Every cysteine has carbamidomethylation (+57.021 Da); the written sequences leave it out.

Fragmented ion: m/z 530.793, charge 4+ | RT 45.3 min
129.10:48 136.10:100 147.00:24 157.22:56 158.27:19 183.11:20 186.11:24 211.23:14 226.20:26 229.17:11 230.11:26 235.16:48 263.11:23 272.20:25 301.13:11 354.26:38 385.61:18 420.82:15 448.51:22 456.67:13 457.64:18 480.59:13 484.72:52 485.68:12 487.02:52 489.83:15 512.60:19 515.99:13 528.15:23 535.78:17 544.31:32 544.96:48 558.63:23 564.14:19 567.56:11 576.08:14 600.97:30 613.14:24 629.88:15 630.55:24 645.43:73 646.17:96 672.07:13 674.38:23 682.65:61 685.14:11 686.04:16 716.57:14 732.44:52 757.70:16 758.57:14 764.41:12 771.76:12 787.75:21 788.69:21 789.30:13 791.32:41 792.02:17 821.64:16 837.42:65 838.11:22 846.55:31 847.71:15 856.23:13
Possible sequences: {"VYGKPLVYLDNAASTQKPR": 0.99}
PTMs: none; Chemical formula: C96H154N26O28; Cleavages seen: 8 of 18; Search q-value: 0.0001; Neutral mass: 2119.143 Da
Identified fragments:
136.10  imm(Y)
157.22  y1-H2O+
235.16  a2+
263.11  b2+
272.20  y2+
487.02  y9++
528.15  y4+ or b5-NH3+
544.31  y10++
600.97  y11++
682.65  y12++
716.57  y6+
837.42  y15++

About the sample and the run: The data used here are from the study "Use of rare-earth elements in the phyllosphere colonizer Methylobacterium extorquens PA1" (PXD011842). In terms of species, the sample is from Methylorubrum extorquens PA1. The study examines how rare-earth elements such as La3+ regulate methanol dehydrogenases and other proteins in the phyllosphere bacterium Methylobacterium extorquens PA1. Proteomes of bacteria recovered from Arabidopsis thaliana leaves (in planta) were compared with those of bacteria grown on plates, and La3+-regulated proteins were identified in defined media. Recorded for this sample: strain: PA1; material: bacterial cells. Digest: trypsin. Acquisition: HCD on Orbitrap Fusion. Expect fragment mass errors of up to 0.5 m/z.